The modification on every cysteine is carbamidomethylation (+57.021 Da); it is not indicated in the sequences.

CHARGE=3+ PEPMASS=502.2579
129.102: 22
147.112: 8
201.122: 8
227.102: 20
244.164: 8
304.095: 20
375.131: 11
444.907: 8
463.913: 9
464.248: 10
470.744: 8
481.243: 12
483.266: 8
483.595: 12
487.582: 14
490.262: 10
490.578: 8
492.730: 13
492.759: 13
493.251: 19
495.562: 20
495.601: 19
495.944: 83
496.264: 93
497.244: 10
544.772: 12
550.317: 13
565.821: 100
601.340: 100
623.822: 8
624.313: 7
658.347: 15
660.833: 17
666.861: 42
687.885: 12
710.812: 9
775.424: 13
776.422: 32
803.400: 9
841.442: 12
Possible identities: {"DGMAPMVKSTSRPK": "fairly high, 90%"}
Mods: none
Calculated monoisotopic mass: 1503.7538 Da
Interpreted peaks: 147.112 -> y1 +K; 244.164 -> y2 +P; 565.821 -> y10^2; 601.340 -> y11^2 +A; 666.861 -> y12^2 +M; 444.907 -> y12^3; 463.913 -> y13^3 +G; 304.095 -> b3 +DGM; 375.131 -> b4 +A; 129.102 -> y1-H2O; 658.347 -> y6-NH3; 496.264 -> p-H2O^3; 464.248 -> y13^3 iso1

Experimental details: Experimental condition: run type: standard. Precursors were fragmented using HCD. The sample consists of synthetic peptides.